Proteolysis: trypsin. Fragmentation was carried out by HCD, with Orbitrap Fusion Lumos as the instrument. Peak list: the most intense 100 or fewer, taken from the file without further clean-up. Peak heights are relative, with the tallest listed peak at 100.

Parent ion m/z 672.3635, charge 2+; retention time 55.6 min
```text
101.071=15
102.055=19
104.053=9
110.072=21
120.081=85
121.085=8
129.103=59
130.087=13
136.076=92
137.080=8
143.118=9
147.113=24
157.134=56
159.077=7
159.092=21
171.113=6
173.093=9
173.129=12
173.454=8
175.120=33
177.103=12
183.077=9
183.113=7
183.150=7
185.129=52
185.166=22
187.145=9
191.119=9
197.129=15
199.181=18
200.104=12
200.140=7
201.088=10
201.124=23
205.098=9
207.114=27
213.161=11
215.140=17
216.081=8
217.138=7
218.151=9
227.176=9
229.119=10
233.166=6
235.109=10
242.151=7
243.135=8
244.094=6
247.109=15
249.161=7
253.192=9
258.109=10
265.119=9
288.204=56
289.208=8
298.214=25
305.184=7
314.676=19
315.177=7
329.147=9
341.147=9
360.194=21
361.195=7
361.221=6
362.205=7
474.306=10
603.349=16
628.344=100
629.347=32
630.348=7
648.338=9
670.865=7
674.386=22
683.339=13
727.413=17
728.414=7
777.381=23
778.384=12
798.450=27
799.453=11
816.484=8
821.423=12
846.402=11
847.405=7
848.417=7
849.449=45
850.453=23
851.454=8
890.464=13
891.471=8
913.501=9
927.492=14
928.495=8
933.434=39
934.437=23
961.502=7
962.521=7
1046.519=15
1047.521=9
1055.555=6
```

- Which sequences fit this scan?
  IALLSYSSFGSAK, 99%

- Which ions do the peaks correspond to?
  136.076,immonium Y
120.081,immonium F
129.103,y1-18
157.134,a2
185.129,b2
933.434,y9
298.214,b3
147.113,y1
201.124,y2-17
934.437,y9 M+1
1046.519,y10
683.339,y7
130.087,y1-17
846.402,y8
218.151,y2
1047.521,y10 M+1
137.080,immonium Y M+1
121.085,immonium F M+1
847.405,y8 M+1
305.184,y3
200.140,y2-18
362.205,y4